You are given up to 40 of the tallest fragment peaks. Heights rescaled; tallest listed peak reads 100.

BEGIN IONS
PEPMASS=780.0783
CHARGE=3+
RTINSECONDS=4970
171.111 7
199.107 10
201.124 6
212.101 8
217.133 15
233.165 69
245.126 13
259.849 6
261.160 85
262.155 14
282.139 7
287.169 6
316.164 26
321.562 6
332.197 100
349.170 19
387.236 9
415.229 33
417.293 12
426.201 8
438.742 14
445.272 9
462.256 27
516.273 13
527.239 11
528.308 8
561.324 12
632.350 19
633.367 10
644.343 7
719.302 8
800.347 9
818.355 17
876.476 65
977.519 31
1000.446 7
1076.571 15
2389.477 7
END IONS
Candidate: FIAIPTTSGTGSEVTPFAVISDK
Assignment confidence: probable, 90%
Other contenders: n/a
Molecular formula: C106H168N24O35 | Bond coverage: 10 of 22 | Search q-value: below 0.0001 | Precursor neutral mass: 2337.213 Da | Residues the ladder does not order: F1-I2, P5-E13, P16-F17, S21-K23
Labelled peaks: y3 = 349.170; y4 = 462.256; y5 = 561.324; y6 = 632.350; y8 = 876.476; y8 2+ = 438.742; y9 = 977.519; y10 = 1076.571; b2 = 261.160; b3 = 332.197; b4 = 445.272; a2 = 233.165; internal AV = 171.111; internal PT = 199.107; internal VT = 201.124; internal PF-CO = 217.133; internal PF = 245.126; internal PFA = 316.164; internal PFAV = 415.229

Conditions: Organism: Streptococcus pneumoniae TIGR4. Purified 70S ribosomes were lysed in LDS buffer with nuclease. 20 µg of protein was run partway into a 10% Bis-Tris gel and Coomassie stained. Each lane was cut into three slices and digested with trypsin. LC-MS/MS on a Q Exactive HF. Experimental condition: strain: TIGR4; material: purified 70S ribosome; extract: in-gel trypsin digest, three gel slices. Proteins were subjected to digestion with trypsin. Spectrometer: Q Exactive HF.